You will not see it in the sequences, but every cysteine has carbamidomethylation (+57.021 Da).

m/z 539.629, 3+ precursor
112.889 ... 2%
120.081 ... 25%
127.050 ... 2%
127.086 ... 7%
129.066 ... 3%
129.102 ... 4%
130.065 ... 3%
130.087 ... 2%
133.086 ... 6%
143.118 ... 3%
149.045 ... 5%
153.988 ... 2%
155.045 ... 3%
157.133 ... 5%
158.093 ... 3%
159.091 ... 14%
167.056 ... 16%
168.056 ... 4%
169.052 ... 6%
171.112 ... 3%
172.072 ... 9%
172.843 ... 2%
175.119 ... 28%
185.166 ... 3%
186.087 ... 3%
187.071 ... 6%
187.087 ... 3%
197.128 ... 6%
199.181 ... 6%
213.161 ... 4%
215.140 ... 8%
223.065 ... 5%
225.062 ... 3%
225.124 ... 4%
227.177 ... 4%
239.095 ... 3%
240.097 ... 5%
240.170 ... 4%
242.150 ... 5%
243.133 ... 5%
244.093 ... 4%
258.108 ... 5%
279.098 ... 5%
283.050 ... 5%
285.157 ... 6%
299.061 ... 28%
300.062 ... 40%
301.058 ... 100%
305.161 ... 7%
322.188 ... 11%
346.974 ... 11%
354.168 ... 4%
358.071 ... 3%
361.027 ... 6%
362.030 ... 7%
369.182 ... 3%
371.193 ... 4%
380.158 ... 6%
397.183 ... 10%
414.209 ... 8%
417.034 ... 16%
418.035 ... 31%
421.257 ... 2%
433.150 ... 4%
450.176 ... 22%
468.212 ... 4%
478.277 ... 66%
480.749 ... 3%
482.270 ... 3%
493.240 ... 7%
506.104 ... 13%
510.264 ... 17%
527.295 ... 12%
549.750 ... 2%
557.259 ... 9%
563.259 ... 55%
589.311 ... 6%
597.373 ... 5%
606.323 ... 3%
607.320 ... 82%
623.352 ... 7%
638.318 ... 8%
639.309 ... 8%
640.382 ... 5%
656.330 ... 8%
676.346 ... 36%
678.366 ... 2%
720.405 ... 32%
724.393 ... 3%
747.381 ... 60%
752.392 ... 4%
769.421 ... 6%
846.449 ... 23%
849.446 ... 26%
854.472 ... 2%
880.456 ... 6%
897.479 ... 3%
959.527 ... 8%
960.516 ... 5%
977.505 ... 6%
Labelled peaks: 175.119 y1 +R | 322.188 y2 +F | 421.257 y3 +V | 478.277 y4 +G | 607.320 y5 +E | 720.405 y6 +L | 849.446 y7 +E | 977.505 y8 +Q | 172.072 b2 +GN | 414.209 b4 +AK(+43.01) | 527.295 b5 +I | 640.382 b6 +I | 897.479 b8 +QE | 158.093 y1-NH3 | 305.161 y2-NH3 | 589.311 y5-H2O | 155.045 b2-NH3 | 397.183 b4-NH3 | 510.264 b5-NH3 | 623.352 b6-NH3 | 880.456 b8-NH3 | 371.193 int(IQE) | 120.081 imm F
Interpretation: GNAK(+43.01)IIQELEGVFR (probable, 90%)
Modified residues: carbamylation on K4
Formula: C71H117N21O22
Calculated mass: 1615.8682 Da
Bonds covered: 11 of 13
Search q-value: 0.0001
Protein: Pyruvate dehydrogenase E1 component (aceE, Q59637)
Organism: Pseudomonas aeruginosa
Order not fixed by the main ion series: G1-N2, A3-K4

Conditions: In terms of species, the sample is from Pseudomonas aeruginosa BWHPSA046. Sample details: strain: PAO1; material: total cell lysate; extract: streptavidin enrichment of desthiobiotin-clicked proteins. Enzymatic digestion was performed using trypsin. MS used: Q Exactive Plus. These are deconvoluted peaks, so an ion of higher charge, the precursor included, can appear at its 1+ m/z.